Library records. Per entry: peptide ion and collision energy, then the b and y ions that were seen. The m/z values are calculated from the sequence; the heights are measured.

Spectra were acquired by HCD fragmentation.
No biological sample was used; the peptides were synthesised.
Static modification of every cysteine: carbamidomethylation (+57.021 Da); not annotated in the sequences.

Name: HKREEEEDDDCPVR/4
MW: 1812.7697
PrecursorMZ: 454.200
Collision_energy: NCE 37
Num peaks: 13
175.12 434 y1
186.12 143 y3^2+
274.19 269 y2
340.68 57 b5^2+
371.24 999 y3
405.20 143 b6^2+
469.72 192 b7^2+
527.23 295 b8^2+
531.27 72 y4
584.75 300 b9^2+
642.26 203 b10^2+
809.39 46 b6
1053.46 38 b8

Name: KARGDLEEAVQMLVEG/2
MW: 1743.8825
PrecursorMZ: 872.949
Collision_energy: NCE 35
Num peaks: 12
200.14 15 b2
205.08 73 y2
304.15 53 y3
356.24 57 b3
450.23 274 b8^2+
485.75 999 b9^2+
528.29 170 b5
535.29 493 b10^2+
599.31 456 b11^2+
641.37 70 b6
664.84 144 b12^2+
770.42 170 b7

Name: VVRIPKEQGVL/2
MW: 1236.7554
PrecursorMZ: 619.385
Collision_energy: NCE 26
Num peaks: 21
132.10 32 y1
199.14 85 b2
231.17 30 y2
355.25 194 b3
411.76 36 b7^2+
416.25 69 y4
468.33 442 b4
475.79 200 b8^2+
504.30 158 b9^2+
520.32 41 y9^2+
553.84 999 b10^2+
565.38 70 b5
569.85 26 y10^2+
673.39 19 y6
693.48 175 b6
770.44 123 y7
822.52 194 b7
883.52 46 y8
950.58 50 b8
1007.60 53 b9
1039.63 35 y9

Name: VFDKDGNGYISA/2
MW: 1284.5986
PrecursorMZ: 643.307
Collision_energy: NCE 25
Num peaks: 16
177.09 999 y2
247.14 154 b2
290.17 185 y3
362.17 42 b3
498.72 228 b9^2+
555.27 95 b10^2+
593.77 35 y11^2+
598.78 188 b11^2+
605.29 52 b5
776.36 38 b7
833.38 195 b8
924.44 45 y9
996.44 707 b9
1039.47 228 y10
1109.53 478 b10
1186.54 49 y11

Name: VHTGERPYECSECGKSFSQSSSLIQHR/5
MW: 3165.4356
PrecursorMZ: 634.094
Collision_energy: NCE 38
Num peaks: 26
175.12 472 y1
220.62 18 y3^2+
237.13 999 b2
277.16 109 y4^2+
312.18 327 y2
333.71 44 y5^2+
338.18 106 b3
357.17 17 b9^3+
377.22 48 y6^2+
395.20 21 b4
420.74 19 y7^2+
440.24 886 y3
535.26 24 b9^2+
553.32 905 y4
615.27 88 b10^2+
658.79 45 b11^2+
666.40 317 y5
680.35 53 b6
723.31 83 b12^2+
753.44 455 y6
803.32 58 b13^2+
831.84 79 b14^2+
840.47 226 y7
927.50 215 y8
1142.59 26 y10
1445.61 30 b12

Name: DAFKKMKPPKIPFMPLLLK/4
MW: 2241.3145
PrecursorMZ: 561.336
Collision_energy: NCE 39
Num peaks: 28
147.11 769 y1
187.07 168 b2
187.14 119 y3^2+
260.20 490 y2
292.21 252 y5^2+
334.14 46 b3
373.28 279 y3
425.24 115 b7^2+
461.27 78 b12^3+
462.23 148 b4
473.76 101 b8^2+
479.79 169 y8^2+
486.36 185 y4
510.30 129 b13^3+
522.29 82 b9^2+
583.42 999 y5
586.33 275 b15^3+
586.34 275 b10^2+
590.33 120 b5
642.88 200 b11^2+
697.44 89 y12^2+
714.46 225 y6
721.37 163 b6
764.94 167 b13^2+
849.47 88 b7
861.53 272 y7
935.53 160 b16^2+
958.58 177 y8

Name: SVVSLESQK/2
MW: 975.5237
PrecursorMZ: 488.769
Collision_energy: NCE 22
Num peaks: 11
147.11 45 y1
187.11 759 b2
286.18 214 b3
362.20 67 y3
373.21 46 b4
395.72 403 y7^2+
491.25 144 y4
604.33 147 y5
615.33 30 b6
691.36 607 y6
790.43 999 y7

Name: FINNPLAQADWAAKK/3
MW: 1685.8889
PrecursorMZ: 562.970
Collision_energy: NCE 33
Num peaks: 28
147.11 508 y1
261.16 278 b2
275.21 140 y2
302.18 33 y5^2+
346.24 130 y3
359.70 34 y6^2+
375.20 141 b3
395.22 36 y7^2+
417.28 162 y4
459.25 21 y8^2+
489.25 306 b4
494.76 93 y9^2+
551.31 78 y10^2+
586.30 144 b5
599.83 999 y11^2+
603.36 248 y5
656.85 169 y12^2+
699.38 41 b6
713.88 325 y13^2+
718.39 208 y6
770.42 102 y14^2+
770.42 102 b7
789.43 358 y7
898.48 34 b8
917.48 300 y8
988.52 543 y9
1101.61 73 y10
1198.66 256 y11